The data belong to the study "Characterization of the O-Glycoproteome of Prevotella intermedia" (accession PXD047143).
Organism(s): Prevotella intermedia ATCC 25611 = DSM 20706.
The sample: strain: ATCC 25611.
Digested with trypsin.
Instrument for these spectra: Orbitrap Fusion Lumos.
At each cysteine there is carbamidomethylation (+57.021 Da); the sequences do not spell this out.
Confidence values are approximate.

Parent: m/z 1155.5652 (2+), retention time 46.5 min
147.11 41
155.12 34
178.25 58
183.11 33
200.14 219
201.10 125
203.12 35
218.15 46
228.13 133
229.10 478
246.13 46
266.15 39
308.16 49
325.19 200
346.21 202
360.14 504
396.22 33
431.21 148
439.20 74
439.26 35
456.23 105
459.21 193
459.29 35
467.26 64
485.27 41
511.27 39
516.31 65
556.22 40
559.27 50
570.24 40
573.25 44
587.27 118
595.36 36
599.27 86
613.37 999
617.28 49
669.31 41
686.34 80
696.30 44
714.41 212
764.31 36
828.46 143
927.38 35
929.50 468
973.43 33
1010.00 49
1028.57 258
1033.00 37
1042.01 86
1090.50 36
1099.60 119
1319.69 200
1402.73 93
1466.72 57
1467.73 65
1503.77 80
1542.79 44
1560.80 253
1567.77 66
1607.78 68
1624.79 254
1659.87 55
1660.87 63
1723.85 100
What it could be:
  NLPMMVGTM[Oxidation]YGAVTNTPGLGAAK (99%)
Formula: C99H164N26O31S3; Mass error: -2.6 ppm; Intensity explained: 89%; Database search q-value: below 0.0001; Order taken from the database: N1-L2, Y10-G11, G20-A21
Assignments: 147.11 [y1 +K] | 218.15 [y2 +A] | 346.21 [y4 +GA] | 459.29 [y5 +L] | 516.31 [y6 +G] | 613.37 [y7 +P] | 714.41 [y8 +T] | 828.46 [y9 +N] | 929.50 [y10 +T] | 1028.57 [y11 +V] | 1099.60 [y12 +A] | 1319.69 [y14 +YG] | 1466.72 [y15 +M[Oxidation]] | 1567.77 [y16 +T] | 1624.79 [y17 +G] | 1723.85 [y18 +V] | 1042.01 [y21²⁺ +PMM] | 228.13 [b2 +NL] | 325.19 [b3 +P] | 456.23 [b4 +M] | 587.27 [b5 +M] | 686.34 [b6 +V] | 1402.73 [y15-CH4SO] | 1503.77 [y16-CH4SO] | 1560.80 [y17-CH4SO] | 1607.78 [y17-NH3] | 1659.87 [y18-CH4SO] | 1010.00 [y21-CH4SO²⁺] | 1033.00 [y21-H2O²⁺] | 308.16 [b3-NH3] | 439.20 [b4-NH3] | 570.24 [b5-NH3] | 669.31 [b6-NH3] | 973.43 [b9-H2O] | 1090.50 [b10-CH4SO] | 200.14 [a2] | 559.27 [a5] | 201.10 [int(PM-CO)] | 229.10 [int(PM)] | 360.14 [int(PMM)] | 396.22 [int(PGLGA)] | 459.21 [int(PMMV)] | 467.26 [int(PGLGAA)] | 617.28 [int(PMMVGT)] | 1467.73 [y15 iso1] | 1660.87 [y18-CH4SO iso1]